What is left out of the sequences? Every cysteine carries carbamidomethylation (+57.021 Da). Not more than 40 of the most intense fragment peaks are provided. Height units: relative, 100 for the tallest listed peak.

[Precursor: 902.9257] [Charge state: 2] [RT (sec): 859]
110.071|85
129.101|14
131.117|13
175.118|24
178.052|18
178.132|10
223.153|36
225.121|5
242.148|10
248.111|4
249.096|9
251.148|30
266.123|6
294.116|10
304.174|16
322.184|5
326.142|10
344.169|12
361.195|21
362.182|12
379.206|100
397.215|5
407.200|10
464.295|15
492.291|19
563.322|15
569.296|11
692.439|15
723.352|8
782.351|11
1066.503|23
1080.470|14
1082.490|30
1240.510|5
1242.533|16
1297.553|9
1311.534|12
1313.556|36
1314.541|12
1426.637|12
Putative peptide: LQHIACP(+15.99)ACGTYNKR [long shot, 35%]
Peak labels:
y1 175.12
y9 1082.49
y10 1242.53
y11 1313.56
y12 1426.64
y13²⁺ 782.35
b2 242.15
b3 379.21
b4 492.29
b5 563.32
b6 723.35
b2-NH3 225.12
b3-H2O 361.20
b3-NH3 362.18
a4 464.30
internal HI-CO 223.15
internal HI 251.15
internal QH 266.12
internal HIA 322.18
imm H 110.07

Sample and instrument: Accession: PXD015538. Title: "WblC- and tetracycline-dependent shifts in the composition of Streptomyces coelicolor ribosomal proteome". Taxonomy: Streptomyces coelicolor A3(2). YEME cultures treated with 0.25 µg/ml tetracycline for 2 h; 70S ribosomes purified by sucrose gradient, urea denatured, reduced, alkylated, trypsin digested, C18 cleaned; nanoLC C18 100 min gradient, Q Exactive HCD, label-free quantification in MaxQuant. The sample: strain: A3(2); material: 70S ribosome fraction; genotype: wblC deletion mutant; treatment: tetracycline; dose: 0.25 µg/ml; time: 2 h. The proteins were cleaved with trypsin. For these measurements the instrument was Q Exactive and fragmentation was done by HCD.